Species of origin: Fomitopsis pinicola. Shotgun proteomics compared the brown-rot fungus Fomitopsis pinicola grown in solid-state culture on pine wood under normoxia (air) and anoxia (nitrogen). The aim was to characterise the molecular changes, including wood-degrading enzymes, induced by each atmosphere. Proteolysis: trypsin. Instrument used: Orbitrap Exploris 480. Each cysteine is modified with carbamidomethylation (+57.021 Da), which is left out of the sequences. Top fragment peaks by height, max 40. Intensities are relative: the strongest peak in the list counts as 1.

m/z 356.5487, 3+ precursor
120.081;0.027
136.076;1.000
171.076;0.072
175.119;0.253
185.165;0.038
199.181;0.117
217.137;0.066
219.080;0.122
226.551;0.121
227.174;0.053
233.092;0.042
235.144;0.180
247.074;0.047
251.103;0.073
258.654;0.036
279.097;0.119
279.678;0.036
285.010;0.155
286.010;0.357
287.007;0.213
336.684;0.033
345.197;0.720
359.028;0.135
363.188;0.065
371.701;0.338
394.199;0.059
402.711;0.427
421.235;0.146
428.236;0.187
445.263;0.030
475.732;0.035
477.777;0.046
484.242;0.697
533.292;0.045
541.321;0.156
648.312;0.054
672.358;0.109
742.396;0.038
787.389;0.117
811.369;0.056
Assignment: LLVPEANRR (secure, 99%)
Modifications: none
Formula: C46H82N16O13
Matched intensity: 20%
Measured neutral mass: 1066.624 Da
Residues whose order the peaks leave open: P4-E5, N7-R8
Peak identities: y6(2+) at 371.701 | y1 at 175.119 | y3-NH3 at 428.236 | y7(2+) at 421.235 | a2 at 199.181 | y6-NH3(2+) at 363.188 | b2 at 227.174 | y8(2+) at 477.777 | y6 at 742.396 | y4(2+) at 258.654 | y3 at 445.263